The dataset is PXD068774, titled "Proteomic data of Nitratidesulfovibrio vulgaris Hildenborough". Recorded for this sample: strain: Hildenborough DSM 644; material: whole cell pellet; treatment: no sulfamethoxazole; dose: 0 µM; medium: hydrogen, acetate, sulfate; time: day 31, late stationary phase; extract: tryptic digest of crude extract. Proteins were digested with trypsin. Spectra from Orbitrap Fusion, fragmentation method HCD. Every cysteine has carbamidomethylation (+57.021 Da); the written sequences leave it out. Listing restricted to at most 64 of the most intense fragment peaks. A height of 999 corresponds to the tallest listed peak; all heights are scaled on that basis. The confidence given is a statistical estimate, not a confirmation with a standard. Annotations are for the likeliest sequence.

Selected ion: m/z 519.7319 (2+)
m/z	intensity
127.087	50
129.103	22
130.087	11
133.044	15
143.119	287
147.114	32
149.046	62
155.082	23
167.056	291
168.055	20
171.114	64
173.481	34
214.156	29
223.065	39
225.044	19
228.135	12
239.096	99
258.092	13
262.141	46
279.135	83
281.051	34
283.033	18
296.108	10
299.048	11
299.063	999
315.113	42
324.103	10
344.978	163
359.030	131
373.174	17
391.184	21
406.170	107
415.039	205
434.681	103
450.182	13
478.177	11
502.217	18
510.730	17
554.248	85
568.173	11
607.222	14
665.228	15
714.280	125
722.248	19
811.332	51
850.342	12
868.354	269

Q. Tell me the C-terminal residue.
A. Residue: lysine (K).

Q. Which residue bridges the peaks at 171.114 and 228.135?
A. The spacing of 57.021 matches glycine (G), whose residue mass is 57.021.

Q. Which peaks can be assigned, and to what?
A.
129.103 y1-H2O
130.087 y1-NH3
133.044 C(cam) immonium
143.119 a2
147.114 y1
171.114 b2
228.135 b3
262.141 y2
315.113 GPC internal
373.174 y3-H2O
391.184 y3
406.170 y6++
434.681 y7++
478.177 GPCY internal
510.730 p-H2O++
554.248 y4
568.173 CYED internal
665.228 PCYED internal
714.280 y5
811.332 y6
850.342 y7-H2O
868.354 y7

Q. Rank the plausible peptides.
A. GIGPCYEDK [very high]

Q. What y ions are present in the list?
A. y1, y2, y3, y4, y5, y6 and y7.